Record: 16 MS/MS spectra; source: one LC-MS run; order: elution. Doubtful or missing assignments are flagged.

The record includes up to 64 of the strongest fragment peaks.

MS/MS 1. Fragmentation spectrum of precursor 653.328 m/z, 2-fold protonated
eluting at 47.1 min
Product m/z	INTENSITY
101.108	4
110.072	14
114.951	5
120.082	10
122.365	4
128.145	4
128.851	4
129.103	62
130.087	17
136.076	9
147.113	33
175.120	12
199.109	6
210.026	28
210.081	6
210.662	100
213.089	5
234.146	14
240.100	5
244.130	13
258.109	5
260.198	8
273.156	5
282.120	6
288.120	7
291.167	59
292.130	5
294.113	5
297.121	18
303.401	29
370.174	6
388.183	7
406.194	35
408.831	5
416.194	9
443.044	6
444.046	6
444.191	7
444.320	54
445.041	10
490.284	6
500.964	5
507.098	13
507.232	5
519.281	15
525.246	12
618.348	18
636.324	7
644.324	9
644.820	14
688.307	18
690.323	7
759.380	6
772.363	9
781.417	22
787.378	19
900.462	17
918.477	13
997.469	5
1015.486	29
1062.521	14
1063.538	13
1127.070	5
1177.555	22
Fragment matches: y1 = 147.113 | y2 = 234.146 | y3 = 291.167 | y4 = 406.194 | y5 = 519.281 | y6 = 618.348 | y7 = 781.417 | y8 = 918.477 | y10 = 1062.521 | y11 = 1177.555 | b2 = 244.130 | b4 = 388.183 | b5 = 525.246 | b6 = 688.307 | b7 = 787.378 | b8 = 900.462 | b9 = 1015.486 | y1-H2O = 129.103 | y1-NH3 = 130.087 | b4-H2O = 370.174 | b5-H2O = 507.232 | b9-H2O = 997.469 | a1 = 101.108 | a3 = 273.156 | a7 = 759.380 | precursor-H2O^2 = 644.324 | precursor-NH3^2 = 644.820 | GSH internal = 282.120 | Imm-H = 110.072 | Imm-Y = 136.076
Possible peptides:
1. KDGSHYVIN(deam)GSK	99%
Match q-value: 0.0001 | Residues whose order the peaks leave open: G3-S4

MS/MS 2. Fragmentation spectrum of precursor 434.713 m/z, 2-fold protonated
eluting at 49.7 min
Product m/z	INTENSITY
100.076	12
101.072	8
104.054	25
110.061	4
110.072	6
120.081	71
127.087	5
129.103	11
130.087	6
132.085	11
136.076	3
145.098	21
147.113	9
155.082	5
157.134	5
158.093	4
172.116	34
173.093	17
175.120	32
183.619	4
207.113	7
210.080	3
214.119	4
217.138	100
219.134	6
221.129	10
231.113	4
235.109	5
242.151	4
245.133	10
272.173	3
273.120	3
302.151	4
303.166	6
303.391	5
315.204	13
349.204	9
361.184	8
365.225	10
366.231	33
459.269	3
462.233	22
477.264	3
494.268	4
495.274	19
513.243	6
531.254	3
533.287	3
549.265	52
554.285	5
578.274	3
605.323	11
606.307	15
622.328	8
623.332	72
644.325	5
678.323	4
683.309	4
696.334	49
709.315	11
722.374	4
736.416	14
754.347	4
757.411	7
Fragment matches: y1 = 175.120 | y3 = 361.184 | y4 = 462.233 | y5 = 549.265 | y6 = 696.334 | b2 = 173.093 | y1-NH3 = 158.093 | y2-NH3 = 273.120 | y5-H2O = 531.254 | y6-H2O = 678.323 | b2-H2O = 155.082 | b3-H2O = 302.151 | a2 = 145.098 | Imm-F = 120.081
Possible peptides:
1. ATFSTADR	99%
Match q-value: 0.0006 | Specificity: one end was not made by the enzyme | Residues whose order the peaks leave open: A1-T2, A6-D7

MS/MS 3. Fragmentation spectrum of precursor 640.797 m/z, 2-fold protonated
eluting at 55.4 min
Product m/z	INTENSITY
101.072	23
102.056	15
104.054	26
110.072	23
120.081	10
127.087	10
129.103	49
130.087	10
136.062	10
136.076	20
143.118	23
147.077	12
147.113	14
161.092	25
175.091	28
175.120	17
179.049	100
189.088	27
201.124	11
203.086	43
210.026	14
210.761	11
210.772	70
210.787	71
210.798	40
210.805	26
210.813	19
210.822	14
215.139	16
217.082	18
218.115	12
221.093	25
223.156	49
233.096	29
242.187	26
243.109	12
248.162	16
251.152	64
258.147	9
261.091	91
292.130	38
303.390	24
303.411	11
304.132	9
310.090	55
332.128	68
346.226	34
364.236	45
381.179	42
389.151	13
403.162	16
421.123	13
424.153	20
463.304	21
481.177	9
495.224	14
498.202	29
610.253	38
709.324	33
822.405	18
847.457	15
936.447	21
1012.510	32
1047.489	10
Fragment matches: y1 = 147.113 | y2 = 248.162 | y4 = 495.224 | y5 = 610.253 | y6 = 709.324 | y7 = 822.405 | y8 = 936.447 | b2 = 217.082 | y1-H2O = 129.103 | y1-NH3 = 130.087 | y9-NH3 = 1047.489 | a2 = 189.088 | Imm-Q = 101.072 | Imm-E = 102.056
Possible peptides:
1. SEQNLVDC(cam)STK	90%
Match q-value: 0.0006 | Specificity: one end was not made by the enzyme | Residues whose order the peaks leave open: S1-E2, C8-S9

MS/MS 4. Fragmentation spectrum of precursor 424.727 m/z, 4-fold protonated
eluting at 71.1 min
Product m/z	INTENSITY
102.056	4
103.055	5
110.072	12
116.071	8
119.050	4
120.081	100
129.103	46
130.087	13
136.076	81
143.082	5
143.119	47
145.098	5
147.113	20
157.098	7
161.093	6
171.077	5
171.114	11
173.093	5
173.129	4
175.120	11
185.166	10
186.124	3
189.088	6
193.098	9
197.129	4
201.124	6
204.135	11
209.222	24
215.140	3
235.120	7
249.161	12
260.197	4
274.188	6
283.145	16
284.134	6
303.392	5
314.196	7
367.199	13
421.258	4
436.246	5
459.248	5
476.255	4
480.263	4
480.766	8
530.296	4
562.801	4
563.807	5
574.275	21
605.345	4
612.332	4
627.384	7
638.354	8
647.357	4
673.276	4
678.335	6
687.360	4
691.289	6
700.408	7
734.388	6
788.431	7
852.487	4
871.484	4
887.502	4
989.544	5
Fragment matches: y1 = 147.113 | y2 = 204.135 | y3 = 367.199 | y6 = 638.354 | y8 = 852.487 | y9 = 989.544 | y10^2 = 563.807 | y11^2 = 612.332 | b2 = 171.114 | y1-H2O = 129.103 | y1-NH3 = 130.087 | y2-H2O = 186.124 | a2 = 143.119 | Imm-H = 110.072 | Imm-Y = 136.076
Possible peptides:
1. AVSTNPHHTLSALYGK	99%
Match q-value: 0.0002 | Specificity: one end was not made by the enzyme | Residues whose order the peaks leave open: A1-V2, S3-N5, T9-L10, S11-L13

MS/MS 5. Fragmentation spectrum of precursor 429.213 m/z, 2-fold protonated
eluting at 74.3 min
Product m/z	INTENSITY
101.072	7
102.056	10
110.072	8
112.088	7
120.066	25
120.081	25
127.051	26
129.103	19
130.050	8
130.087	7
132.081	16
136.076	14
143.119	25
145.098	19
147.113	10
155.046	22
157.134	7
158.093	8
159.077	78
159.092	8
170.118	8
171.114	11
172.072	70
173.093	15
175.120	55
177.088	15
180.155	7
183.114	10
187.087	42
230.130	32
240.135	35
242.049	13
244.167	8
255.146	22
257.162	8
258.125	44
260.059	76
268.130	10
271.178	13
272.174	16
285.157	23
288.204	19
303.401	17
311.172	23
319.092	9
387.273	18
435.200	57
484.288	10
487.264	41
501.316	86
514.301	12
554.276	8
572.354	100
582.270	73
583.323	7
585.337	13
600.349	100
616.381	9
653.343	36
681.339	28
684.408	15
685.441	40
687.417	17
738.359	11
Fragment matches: y1 = 120.066 | y2 = 177.088 | b3 = 435.200 | b4 = 582.270 | b5 = 681.339 | b6 = 738.359 | y1-H2O = 102.056 | y2-H2O = 159.077 | a4 = 554.276 | a5 = 653.343 | Imm-R-NH3 = 112.088 | Imm-F = 120.081 | Imm-Y = 136.076
Possible peptides:
1. RYDFVGT	85%
2. none of these	15%
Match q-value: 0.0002 | Specificity: one end was not made by the enzyme | Residues whose order the peaks leave open: R1-D3

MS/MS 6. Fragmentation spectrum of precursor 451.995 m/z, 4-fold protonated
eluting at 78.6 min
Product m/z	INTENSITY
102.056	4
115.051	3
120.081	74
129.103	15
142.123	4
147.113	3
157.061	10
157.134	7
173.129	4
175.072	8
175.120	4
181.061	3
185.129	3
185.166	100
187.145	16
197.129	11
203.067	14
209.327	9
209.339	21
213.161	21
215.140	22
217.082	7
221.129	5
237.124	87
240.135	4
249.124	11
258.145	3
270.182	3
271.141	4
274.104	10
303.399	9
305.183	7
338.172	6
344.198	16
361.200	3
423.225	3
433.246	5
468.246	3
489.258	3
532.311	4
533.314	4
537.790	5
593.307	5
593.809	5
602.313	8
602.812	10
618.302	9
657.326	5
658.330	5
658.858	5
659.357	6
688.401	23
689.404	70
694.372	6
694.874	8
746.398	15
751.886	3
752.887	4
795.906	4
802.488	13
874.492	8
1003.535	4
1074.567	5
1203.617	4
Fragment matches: y1 = 175.120 | y2 = 361.200 | y3 = 489.258 | y4 = 618.302 | y5 = 746.398 | y6 = 874.492 | y7 = 1003.535 | y8 = 1074.567 | y8^2 = 537.790 | y9 = 1203.617 | y9^2 = 602.313 | y10^2 = 658.858 | y11^2 = 694.372 | y12^2 = 751.886 | b2 = 213.161 | y9-H2O^2 = 593.307 | b5-H2O = 468.246 | a2 = 185.166 | SDA internal = 274.104 | Imm-E = 102.056 | y9-H2O^2 13C = 593.809 | y9^2 13C = 602.812 | y10^2 13C = 659.357 | y11^2 13C = 694.874
Possible peptides:
1. VLSDAIEAEKKEQWR as its M+3 isotope	99%
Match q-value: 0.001 | Residues whose order the peaks leave open: V1-L2

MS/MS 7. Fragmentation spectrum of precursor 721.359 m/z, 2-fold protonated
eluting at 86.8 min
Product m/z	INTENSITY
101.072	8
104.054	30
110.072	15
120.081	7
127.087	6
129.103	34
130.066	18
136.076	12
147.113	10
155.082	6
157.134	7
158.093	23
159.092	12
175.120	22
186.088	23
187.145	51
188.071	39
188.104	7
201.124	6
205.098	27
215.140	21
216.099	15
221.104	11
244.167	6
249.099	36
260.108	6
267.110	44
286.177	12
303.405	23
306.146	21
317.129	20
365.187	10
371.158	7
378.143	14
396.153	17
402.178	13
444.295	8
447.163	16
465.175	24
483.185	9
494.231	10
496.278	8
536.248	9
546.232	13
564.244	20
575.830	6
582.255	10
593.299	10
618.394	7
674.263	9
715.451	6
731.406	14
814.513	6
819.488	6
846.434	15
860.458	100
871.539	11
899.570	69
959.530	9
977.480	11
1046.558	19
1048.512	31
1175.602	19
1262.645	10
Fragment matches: y1 = 147.113 | y3 = 365.187 | y4 = 494.231 | y5 = 593.299 | y8 = 860.458 | y9 = 959.530 | y10 = 1046.558 | y11 = 1175.602 | b2 = 267.110 | b3 = 396.153 | b4 = 483.185 | b5 = 582.255 | y1-H2O = 129.103 | b2-H2O = 249.099 | b3-H2O = 378.143 | b4-H2O = 465.175 | b5-H2O = 564.244 | PGIVE internal = 496.278 | Imm-M = 104.054 | Imm-H = 110.072
Possible peptides:
1. EHESVPGIVESMK	99%
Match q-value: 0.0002 | Specificity: one end was not made by the enzyme | Residues whose order the peaks leave open: E1-H2, P6-I8, S11-M12

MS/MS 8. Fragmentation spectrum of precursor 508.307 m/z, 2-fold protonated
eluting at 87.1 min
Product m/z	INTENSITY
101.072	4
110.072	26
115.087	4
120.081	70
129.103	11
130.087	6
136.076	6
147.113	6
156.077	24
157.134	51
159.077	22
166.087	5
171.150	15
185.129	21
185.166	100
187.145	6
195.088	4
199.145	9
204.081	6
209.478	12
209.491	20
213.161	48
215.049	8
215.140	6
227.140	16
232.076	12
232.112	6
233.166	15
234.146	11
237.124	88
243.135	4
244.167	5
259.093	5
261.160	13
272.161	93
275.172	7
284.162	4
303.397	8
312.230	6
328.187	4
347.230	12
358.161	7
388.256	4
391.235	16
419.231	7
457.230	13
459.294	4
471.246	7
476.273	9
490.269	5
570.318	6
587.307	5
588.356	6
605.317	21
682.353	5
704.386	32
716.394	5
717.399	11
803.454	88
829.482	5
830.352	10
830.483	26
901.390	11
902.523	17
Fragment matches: y1 = 147.113 | y2 = 234.146 | y3 = 347.230 | y4 = 476.273 | y5 = 605.317 | y6 = 704.386 | y7 = 803.454 | y8 = 902.523 | b2 = 213.161 | b3 = 312.230 | y1-H2O = 129.103 | y1-NH3 = 130.087 | y5-H2O = 587.307 | a2 = 185.166 | VVE internal = 328.187 | VEE internal = 358.161 | VVEE internal = 457.230 | VEEL internal = 471.246
Possible peptides:
1. IVVVEELSK	99%
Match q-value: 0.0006 | Specificity: one end was not made by the enzyme | Residues whose order the peaks leave open: none

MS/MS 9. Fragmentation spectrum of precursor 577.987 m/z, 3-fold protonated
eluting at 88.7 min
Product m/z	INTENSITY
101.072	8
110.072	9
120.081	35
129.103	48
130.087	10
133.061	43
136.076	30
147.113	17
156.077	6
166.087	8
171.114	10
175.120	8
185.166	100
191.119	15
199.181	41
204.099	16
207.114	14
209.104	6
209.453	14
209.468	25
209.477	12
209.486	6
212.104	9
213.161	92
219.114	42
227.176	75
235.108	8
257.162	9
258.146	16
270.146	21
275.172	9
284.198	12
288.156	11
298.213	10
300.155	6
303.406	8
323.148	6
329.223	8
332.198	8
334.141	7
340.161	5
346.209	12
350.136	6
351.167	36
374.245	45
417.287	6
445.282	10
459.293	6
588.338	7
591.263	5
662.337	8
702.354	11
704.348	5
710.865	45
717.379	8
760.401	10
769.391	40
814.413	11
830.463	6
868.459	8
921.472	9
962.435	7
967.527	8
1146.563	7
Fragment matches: y1 = 147.113 | y2 = 275.172 | y3 = 346.209 | y4 = 459.293 | y5 = 588.338 | y6 = 717.379 | y7 = 830.463 | y8 = 967.527 | y11^2 = 662.337 | y12^2 = 710.865 | y13^2 = 760.401 | b2 = 213.161 | y1-H2O = 129.103 | y1-NH3 = 130.087 | y2-H2O = 257.162 | y2-NH3 = 258.146 | y12-NH3^2 = 702.354 | a2 = 185.166 | PNQ internal = 340.161 | PNQNH internal = 591.263 | PNQNHL internal = 704.348 | Imm-Q = 101.072 | Imm-H = 110.072
Possible peptides:
1. LVVPNQNHLEELAQK	99%
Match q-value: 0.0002 | Specificity: one end was not made by the enzyme | Residues whose order the peaks leave open: L1-V2, N5-N7

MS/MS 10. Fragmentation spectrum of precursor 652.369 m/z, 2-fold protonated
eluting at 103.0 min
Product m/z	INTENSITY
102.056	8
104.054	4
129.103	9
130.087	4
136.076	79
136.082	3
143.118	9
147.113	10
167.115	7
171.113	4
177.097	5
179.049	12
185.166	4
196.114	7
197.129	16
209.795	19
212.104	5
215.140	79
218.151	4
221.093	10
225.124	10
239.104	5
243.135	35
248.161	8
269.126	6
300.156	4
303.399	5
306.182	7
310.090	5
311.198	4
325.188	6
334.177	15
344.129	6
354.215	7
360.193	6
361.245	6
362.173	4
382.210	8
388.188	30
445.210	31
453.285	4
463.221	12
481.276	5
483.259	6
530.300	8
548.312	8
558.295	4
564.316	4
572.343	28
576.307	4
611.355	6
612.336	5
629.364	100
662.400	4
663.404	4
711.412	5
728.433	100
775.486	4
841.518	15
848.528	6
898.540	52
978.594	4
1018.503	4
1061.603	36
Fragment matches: y1 = 147.113 | y2 = 248.161 | y3 = 361.245 | y5 = 572.343 | y6 = 629.364 | y7 = 728.433 | y8 = 841.518 | y9 = 898.540 | y10 = 1061.603 | b2 = 243.135 | b4 = 463.221 | b5 = 576.307 | y1-H2O = 129.103 | y1-NH3 = 130.087 | y6-H2O = 611.355 | y6-NH3 = 612.336 | y6-H2O^2 = 306.182 | y7-NH3 = 711.412 | b2-H2O = 225.124 | b3-H2O = 388.188 | b4-H2O = 445.210 | b5-H2O = 558.295 | a1 = 102.056 | a2 = 215.140 | a5 = 548.312 | GI-CO internal = 143.118 | GI internal = 171.113 | PN internal = 212.104 | YG internal = 221.093 | GPN internal = 269.126 | PNL internal = 325.188 | LYG internal = 334.177 | GPNL internal = 382.210 | Imm-Y = 136.076
Possible peptides:
1. ELYGIVGPNLTK	99%
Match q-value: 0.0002 | Specificity: one end was not made by the enzyme | Residues whose order the peaks leave open: E1-L2, P8-N9

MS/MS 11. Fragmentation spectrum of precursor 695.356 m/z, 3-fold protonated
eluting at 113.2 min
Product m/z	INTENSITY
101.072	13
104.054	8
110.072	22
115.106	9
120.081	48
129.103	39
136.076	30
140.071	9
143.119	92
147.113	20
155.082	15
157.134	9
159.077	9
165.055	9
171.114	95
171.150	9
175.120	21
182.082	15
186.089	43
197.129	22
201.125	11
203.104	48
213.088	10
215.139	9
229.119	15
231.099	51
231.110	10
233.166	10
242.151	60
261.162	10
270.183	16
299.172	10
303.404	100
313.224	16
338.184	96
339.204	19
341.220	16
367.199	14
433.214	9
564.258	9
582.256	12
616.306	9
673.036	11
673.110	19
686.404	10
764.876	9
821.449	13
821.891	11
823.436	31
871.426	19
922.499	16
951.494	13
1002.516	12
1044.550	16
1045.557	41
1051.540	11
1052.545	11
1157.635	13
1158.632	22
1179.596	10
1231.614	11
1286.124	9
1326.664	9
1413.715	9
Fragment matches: y1 = 175.120 | y2 = 338.184 | y4 = 582.256 | y6 = 823.436 | y7 = 922.499 | y8 = 1051.540 | y9 = 1179.596 | y10 = 1326.664 | y11 = 1413.715 | y13^2 = 821.891 | y14^2 = 871.426 | b2 = 171.114 | b3 = 242.151 | b4 = 341.220 | a2 = 143.119 | a4 = 313.224 | EV-CO internal = 201.125 | EV internal = 229.119 | AVV internal = 270.183 | Imm-Q = 101.072 | Imm-F = 120.081 | Imm-Y = 136.076 | y8 13C = 1052.545
Possible peptides:
1. GLAVVDNSFQEVKLEDYR as its M+2 isotope	85%
2. none of these	15%
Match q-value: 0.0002 | Residues whose order the peaks leave open: G1-L2, D6-N7, K13-L14, E15-D16

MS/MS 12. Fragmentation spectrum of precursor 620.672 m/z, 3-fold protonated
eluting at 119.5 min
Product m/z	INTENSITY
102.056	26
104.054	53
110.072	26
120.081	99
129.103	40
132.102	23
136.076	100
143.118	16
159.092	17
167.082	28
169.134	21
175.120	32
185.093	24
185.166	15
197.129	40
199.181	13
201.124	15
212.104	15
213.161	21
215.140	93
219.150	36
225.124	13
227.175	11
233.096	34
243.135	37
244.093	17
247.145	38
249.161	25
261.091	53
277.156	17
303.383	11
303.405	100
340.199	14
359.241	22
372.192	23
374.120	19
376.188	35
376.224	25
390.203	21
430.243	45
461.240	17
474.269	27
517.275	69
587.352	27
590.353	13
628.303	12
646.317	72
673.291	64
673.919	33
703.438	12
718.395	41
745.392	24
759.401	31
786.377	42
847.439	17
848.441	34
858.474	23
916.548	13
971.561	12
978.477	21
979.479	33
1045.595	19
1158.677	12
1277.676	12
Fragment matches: y1 = 175.120 | y4 = 430.243 | y5 = 517.275 | y6 = 646.317 | y7 = 759.401 | y11 = 1277.676 | b2 = 243.135 | b6 = 745.392 | b7 = 858.474 | y6-H2O = 628.303 | b2-H2O = 225.124 | a1 = 102.056 | a2 = 215.140 | PNK internal = 340.199 | Imm-Y = 136.076
Possible peptides:
1. ELPNKYLELLESPTGR as its M+1 isotope	99%
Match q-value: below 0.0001 | Residues whose order the peaks leave open: E1-L2, P3-K5, E8-L9, P13-G15

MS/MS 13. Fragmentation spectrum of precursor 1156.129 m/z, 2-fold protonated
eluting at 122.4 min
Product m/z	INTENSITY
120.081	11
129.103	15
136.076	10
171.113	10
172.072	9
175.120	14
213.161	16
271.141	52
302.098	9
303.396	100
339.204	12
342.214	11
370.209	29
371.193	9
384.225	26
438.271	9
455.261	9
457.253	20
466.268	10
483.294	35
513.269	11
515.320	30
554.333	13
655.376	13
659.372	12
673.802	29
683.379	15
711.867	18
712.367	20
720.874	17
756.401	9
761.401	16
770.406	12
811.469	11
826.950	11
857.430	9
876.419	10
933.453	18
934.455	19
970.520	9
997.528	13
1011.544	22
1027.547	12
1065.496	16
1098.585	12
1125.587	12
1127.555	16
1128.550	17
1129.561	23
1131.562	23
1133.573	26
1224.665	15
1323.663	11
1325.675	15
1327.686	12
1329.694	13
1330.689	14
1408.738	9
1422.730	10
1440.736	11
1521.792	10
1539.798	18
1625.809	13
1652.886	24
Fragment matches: y7 = 659.372 | b4 = 371.193 | b6 = 513.269 | b8 = 683.379 | b9 = 811.469 | b11 = 997.528 | b12 = 1125.587 | b13 = 1224.665 | b15 = 1440.736 | b15^2 = 720.874 | b16 = 1539.798 | b16^2 = 770.406 | b17 = 1652.886 | b17^2 = 826.950 | b21^2 = 1011.544 | b15-H2O = 1422.730 | b15-H2O^2 = 711.867 | b15-NH3^2 = 712.367 | b16-H2O = 1521.792 | b16-H2O^2 = 761.401 | a8 = 655.376 | VGN internal = 271.141 | VGNV internal = 370.209 | IVGN internal = 384.225
Possible peptides:
1. AALDAAGLKGEQVDTVIVGNVIAS	90%
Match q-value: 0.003 | Specificity: one end was not made by the enzyme | Residues whose order the peaks leave open: A1-D4, G7-L8, G10-E11, D14-T15, V18-V21, I22-S24

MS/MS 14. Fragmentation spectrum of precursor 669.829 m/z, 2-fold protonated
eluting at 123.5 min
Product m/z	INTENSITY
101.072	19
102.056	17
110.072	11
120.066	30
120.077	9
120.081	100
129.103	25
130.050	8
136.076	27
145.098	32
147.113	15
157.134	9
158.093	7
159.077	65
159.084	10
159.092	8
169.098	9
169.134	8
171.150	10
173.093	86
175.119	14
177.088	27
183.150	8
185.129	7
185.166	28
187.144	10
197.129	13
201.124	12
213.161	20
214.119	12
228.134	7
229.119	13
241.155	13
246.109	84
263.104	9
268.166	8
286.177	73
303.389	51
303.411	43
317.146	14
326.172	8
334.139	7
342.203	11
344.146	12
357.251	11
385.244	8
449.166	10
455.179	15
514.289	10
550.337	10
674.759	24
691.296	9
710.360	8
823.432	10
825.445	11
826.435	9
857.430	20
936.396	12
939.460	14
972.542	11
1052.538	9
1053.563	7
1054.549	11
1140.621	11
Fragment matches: y1 = 120.066 | y2 = 177.088 | b2 = 173.093 | b3 = 286.177 | b4 = 385.244 | b5 = 514.289 | b8 = 857.430 | y1-H2O = 102.056 | y2-H2O = 159.077 | y3-H2O = 246.109 | y4-H2O = 317.146 | y9-H2O = 936.396 | b3-H2O = 268.166 | a2 = 145.098 | a4 = 357.251 | AL-CO internal = 157.134 | AL internal = 185.129 | LV-CO internal = 185.166 | VE-CO internal = 201.124 | LV internal = 213.161 | VE internal = 229.119 | DF internal = 263.104 | DFA internal = 334.139 | LVE internal = 342.203 | LDD internal = 344.146 | DDFA internal = 449.166 | Imm-F = 120.081
Possible peptides:
1. TALVELDDFASGT	99%
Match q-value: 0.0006 | Specificity: one end was not made by the enzyme | Residues whose order the peaks leave open: T1-A2, L6-D8, F9-S11

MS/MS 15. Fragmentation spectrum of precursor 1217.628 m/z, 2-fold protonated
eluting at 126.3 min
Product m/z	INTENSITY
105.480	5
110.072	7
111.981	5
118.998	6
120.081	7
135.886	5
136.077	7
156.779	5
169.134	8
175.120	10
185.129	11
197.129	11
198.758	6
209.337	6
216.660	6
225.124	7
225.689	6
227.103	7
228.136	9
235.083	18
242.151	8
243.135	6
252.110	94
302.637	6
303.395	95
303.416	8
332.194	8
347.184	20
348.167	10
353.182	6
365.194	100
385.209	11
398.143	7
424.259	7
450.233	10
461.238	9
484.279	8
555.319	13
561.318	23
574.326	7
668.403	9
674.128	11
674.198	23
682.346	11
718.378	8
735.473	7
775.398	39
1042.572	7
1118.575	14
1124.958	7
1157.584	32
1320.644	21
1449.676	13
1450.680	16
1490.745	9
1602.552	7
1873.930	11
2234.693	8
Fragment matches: y4 = 332.194 | y5 = 461.238 | y6 = 574.326 | y13 = 1449.676 | b2 = 252.110 | b3 = 365.194 | b5 = 561.318 | b2-NH3 = 235.083 | b3-H2O = 347.184 | b3-NH3 = 348.167 | PVIN internal = 424.259 | Imm-H = 110.072 | Imm-Y = 136.077 | y13 13C = 1450.680
Possible peptides:
1. NHLPVPVINPEDYELEIEGGAK as its M+1 isotope	90%
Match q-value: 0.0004 | Residues whose order the peaks leave open: N1-H2, P4-V5, P6-N9, P10-E16, G19-K22

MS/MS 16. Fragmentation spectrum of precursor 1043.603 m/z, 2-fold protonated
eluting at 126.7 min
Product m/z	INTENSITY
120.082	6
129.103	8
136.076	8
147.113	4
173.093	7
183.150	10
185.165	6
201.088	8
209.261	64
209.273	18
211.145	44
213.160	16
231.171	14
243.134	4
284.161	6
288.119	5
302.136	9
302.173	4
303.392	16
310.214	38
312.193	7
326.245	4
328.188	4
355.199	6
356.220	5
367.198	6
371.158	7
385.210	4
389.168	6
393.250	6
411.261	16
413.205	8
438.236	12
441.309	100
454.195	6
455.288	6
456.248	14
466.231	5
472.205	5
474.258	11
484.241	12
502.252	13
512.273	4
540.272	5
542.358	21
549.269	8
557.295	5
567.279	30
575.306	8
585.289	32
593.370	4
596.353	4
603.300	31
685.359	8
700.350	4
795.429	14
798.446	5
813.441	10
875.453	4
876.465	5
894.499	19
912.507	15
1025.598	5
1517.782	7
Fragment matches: y3 = 454.195 | y4 = 567.279 | y7 = 894.499 | y4-H2O = 549.269
Possible peptides:
1. ITTVAKPVGLDPITLLQER and a sodium ion in place of a proton (+21.982 Da), position not fixed by the fragments	35%
2. none of these	65%

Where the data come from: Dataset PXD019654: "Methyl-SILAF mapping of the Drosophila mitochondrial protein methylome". Sample: Drosophila melanogaster. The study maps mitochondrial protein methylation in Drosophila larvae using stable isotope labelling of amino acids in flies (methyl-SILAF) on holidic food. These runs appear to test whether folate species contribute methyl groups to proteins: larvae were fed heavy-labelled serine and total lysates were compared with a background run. The proteins had been digested by trypsin. Fragmentation: HCD.